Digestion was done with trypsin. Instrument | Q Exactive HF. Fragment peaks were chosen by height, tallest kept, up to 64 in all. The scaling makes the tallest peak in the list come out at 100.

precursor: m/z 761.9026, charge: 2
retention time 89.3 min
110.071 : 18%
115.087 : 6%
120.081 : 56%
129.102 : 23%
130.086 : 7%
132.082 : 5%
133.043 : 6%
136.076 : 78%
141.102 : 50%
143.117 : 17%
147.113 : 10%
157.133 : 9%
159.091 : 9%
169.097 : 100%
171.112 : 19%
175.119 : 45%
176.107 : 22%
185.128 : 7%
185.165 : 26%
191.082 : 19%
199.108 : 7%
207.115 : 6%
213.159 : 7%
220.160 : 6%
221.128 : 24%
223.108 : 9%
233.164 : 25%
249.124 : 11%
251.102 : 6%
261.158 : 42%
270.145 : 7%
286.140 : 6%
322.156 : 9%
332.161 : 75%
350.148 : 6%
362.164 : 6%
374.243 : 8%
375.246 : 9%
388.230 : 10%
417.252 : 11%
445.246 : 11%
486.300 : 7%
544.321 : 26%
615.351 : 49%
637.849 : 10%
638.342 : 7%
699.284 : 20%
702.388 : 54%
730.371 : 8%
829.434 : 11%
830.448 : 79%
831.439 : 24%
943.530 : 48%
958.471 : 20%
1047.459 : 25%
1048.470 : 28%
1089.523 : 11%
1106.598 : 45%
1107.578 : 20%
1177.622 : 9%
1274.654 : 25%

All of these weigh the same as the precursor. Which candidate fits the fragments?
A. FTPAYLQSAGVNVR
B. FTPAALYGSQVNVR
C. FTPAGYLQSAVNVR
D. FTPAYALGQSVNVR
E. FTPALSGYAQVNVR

(A)

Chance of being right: 0.99
Peaks accounted for: 120.08: F immonium, 136.08: Y immonium, 141.10: PA-CO internal, 169.10: PA internal, 171.11: TP-CO internal, 175.12: y1, 199.11: TP internal, 221.13: a2, 249.12: b2, 270.15: TPA internal, 332.16: PAY internal, 388.23: y3, 445.25: PAYL internal, 544.32: y5, 615.35: y6, 637.85: y12++, 702.39: y7, 830.45: y8, 943.53: y9, 1106.60: y10, 1177.62: y11